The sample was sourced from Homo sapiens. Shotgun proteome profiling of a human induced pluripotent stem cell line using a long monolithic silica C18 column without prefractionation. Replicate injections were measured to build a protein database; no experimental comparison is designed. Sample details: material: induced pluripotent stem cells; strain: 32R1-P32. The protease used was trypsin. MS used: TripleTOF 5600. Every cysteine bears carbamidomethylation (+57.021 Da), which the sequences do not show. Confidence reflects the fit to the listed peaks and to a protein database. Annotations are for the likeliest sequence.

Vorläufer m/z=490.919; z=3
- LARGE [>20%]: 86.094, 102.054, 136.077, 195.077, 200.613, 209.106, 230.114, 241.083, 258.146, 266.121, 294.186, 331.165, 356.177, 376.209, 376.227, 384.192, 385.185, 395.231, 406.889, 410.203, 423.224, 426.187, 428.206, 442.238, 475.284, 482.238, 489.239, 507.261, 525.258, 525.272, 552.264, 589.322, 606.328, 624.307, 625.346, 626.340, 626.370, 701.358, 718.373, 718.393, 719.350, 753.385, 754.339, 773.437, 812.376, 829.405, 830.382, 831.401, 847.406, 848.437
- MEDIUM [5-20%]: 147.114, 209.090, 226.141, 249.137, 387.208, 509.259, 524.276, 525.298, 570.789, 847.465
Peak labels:
y1 +K: 147.114
y4 +VTQ: 475.284
y5 +N: 589.322
y6 +E: 718.373
y7 +E: 847.406
y10++ +PPV: 570.789
b2 +TQ: 230.114
b3 +T: 331.165
b4 +P: 428.206
b5 +P: 525.272
b7 +VE: 753.385
y2-NH3: 258.146
y6-NH3: 701.358
y7-H2O: 829.405
y7-NH3: 830.382
b4-H2O: 410.203
b5-H2O: 507.261
b6-H2O: 606.328
internal TPPV: 395.231
internal PPVE: 423.224
internal PPVEE: 552.264
immonium E: 102.054
Top candidate: TQTPPVEENVTQK 0.99
Modifications: none | Protein: tRNA N(3)-cytidine methyltransferase METTL2B (METTL2B, Q6P1Q9) | Position in protein: 152-164 | Residues whose order the peaks leave open: T1-Q2, V10-Q12